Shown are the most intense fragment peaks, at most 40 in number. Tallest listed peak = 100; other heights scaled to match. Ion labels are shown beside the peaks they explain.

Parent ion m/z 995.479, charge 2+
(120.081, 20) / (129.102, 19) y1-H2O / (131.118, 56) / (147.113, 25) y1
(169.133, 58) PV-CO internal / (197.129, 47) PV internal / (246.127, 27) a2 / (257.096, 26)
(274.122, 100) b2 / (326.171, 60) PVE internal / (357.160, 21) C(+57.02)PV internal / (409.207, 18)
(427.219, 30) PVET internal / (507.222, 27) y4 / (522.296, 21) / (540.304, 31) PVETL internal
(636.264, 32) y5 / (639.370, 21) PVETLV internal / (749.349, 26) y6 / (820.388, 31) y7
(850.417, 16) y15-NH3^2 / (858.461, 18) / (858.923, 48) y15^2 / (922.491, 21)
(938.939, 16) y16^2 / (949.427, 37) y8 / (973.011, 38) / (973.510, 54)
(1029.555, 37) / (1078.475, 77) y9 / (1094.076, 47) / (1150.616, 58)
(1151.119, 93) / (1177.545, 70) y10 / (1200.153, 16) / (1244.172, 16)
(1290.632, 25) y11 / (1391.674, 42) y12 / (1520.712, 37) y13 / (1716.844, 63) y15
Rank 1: IC(+57.02)PVETLVEEAIQ(+0.98)C(+57.02)AEK
ID confidence: almost certain
Alternatives: -
Explained intensity: 65%; Backbone bonds with an ion: 13 of 16; Source protein: Enoyl-CoA hydratase, mitochondrial (ECHS1, P30084); Location: 212-228; Observed mass: 1988.943 Da

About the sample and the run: Biological source: Homo sapiens. Sample details: method: Q Exactive, LC-MS/MS. Protein cleavage by trypsin. Peptide fragmentation: HCD.